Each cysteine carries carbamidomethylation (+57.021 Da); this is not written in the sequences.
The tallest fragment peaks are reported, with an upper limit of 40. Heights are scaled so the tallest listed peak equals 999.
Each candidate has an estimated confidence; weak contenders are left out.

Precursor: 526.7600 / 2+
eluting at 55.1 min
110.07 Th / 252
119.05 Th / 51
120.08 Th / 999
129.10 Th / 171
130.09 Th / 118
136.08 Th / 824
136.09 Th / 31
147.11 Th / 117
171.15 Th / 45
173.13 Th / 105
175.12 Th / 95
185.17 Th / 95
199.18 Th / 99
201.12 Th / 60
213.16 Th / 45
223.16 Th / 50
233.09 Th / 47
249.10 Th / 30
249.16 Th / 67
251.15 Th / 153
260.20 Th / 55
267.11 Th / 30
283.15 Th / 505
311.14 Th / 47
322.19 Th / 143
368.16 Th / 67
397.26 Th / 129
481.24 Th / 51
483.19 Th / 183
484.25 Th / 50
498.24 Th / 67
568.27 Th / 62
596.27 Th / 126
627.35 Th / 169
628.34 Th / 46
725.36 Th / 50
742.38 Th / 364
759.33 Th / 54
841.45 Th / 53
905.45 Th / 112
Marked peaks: 120.08 = immonium F | 136.08 = immonium Y | 283.15 = a2 | 742.38 = y6 | 110.07 = immonium H | 483.19 = internal DTEH | 129.10 = y1-H2O | 627.35 = y5 | 251.15 = internal HL | 397.26 = y3 | 130.09 = y1-NH3 | 147.11 = y1 | 905.45 = y7 | 368.16 = internal TEH | 260.20 = y2 | 481.24 = internal TEHL | 223.16 = internal HL-CO | 725.36 = y6-NH3 | 311.14 = b2 | 267.11 = internal EH | 249.10 = internal EH-H2O
Sequence: FYDTEHLK
Assignment confidence: 0.99
Calculated mass: 1051.4975 Da; Error: +7.6 ppm; Backbone bonds with an ion: 6 of 7; Protein: WD repeat-containing protein 44 (WDR44, Q5JSH3); Location: 718-725; Organism: Homo sapiens; Neutral mass: 1051.505 Da; Order not shown by the fragments: T4-E5

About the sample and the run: Species: Homo sapiens. Fragmentation = HCD.